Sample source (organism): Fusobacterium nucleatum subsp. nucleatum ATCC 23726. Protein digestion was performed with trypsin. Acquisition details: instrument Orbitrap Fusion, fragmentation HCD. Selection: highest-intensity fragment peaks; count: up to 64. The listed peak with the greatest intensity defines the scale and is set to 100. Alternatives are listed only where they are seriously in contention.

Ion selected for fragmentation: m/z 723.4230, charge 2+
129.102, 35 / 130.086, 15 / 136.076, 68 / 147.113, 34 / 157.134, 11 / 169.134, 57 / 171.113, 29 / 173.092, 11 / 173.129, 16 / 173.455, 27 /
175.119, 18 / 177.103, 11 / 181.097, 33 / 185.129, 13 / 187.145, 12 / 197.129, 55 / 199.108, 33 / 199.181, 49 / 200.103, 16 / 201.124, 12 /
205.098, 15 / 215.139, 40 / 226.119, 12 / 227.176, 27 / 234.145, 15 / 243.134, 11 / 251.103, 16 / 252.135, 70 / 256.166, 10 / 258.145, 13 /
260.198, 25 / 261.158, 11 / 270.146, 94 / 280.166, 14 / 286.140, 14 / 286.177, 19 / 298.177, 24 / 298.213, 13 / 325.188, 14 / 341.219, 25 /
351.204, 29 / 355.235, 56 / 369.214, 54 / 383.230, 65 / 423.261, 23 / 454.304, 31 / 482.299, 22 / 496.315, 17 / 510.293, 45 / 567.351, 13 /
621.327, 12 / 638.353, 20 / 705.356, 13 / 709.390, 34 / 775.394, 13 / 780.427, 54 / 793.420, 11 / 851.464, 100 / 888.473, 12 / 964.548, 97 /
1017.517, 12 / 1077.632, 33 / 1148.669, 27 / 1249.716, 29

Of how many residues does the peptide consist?
14 residues.

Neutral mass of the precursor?
Result 1444.831 Da; calc: (m/z − 1.00728) × 2.

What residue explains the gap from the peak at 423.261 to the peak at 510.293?
Measured gap 87.032 versus residue mass 87.032: a match to serine (S).

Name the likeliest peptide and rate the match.
1) VPTAILAAAQSYLK | 0.99

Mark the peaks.
147.113 y1; 260.198 y2; 423.261 y3; 510.293 y4; 638.353 y5; 709.390 y6; 780.427 y7; 851.464 y8; 964.548 y9; 1077.632 y10; 1148.669 y11; 1249.716 y12; 197.129 b2; 298.177 b3; 369.214 b4; 482.299 b5; 129.102 y1-H2O; 130.086 y1-NH3; 621.327 y5-NH3; 280.166 b3-H2O; 351.204 b4-H2O; 169.134 a2; 341.219 a4; 454.304 a5; 157.134 internal AI-CO; 171.113 internal PT-CO; 173.092 internal TA; 181.097 internal PT-H2O; 185.129 internal AI; 199.108 internal PT; 199.181 internal IL-CO; 200.103 internal AQ; 227.176 internal IL; 251.103 internal SY; 252.135 internal PTA-H2O; 256.166 internal LAA; 270.146 internal PTA; 286.177 internal TAI; 298.213 internal AIL; 383.230 internal PTAI; 496.315 internal PTAIL; 567.351 internal PTAILA; 136.076 Y immonium

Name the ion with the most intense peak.
m/z 851.464 is due to y8, that is, the last 8 residues (AAAQSYLK), charge 1+.

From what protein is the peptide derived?
Pyruvate, phosphate dikinase (ppdK, D5RDT8), residues 835 to 848.